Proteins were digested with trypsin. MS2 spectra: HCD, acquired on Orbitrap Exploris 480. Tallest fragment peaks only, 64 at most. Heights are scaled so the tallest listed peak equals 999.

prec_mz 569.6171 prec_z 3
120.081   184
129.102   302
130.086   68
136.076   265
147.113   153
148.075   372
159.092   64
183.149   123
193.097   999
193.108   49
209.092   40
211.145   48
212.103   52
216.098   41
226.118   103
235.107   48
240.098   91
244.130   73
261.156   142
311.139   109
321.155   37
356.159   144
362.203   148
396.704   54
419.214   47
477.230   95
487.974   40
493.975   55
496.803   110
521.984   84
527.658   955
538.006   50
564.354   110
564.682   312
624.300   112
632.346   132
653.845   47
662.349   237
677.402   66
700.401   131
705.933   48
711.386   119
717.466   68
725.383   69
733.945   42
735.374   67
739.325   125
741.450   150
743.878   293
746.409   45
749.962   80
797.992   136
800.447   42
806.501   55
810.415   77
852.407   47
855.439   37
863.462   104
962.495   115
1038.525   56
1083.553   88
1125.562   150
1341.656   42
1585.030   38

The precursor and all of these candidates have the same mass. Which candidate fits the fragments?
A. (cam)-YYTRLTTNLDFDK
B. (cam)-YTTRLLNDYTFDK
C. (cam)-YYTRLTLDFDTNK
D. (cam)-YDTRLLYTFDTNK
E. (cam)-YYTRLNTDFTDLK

Choice C, (cam)-YYTRLTLDFDTNK.

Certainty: 0.85
Explained peaks: y1 +K at 147.113 | y2 +N at 261.156 | y3 +T at 362.203 | y4 +D at 477.230 | y5 +F at 624.300 | y6 +D at 739.325 | y7 +L at 852.407 | y11++ at 662.349 | y12++ +Y at 743.878 | b4++ at 321.155 | b6 +LT at 855.439 | b8 +LD at 1083.553 | y1-H2O at 129.102 | y1-NH3 at 130.086 | y2-NH3 at 244.130 | y12-NH3++ at 735.374 | b6-H2O++ at 419.214 | a1 at 193.097 | a2 at 356.159 | internal TN at 216.098 | F immonium at 120.081 | Y immonium at 136.076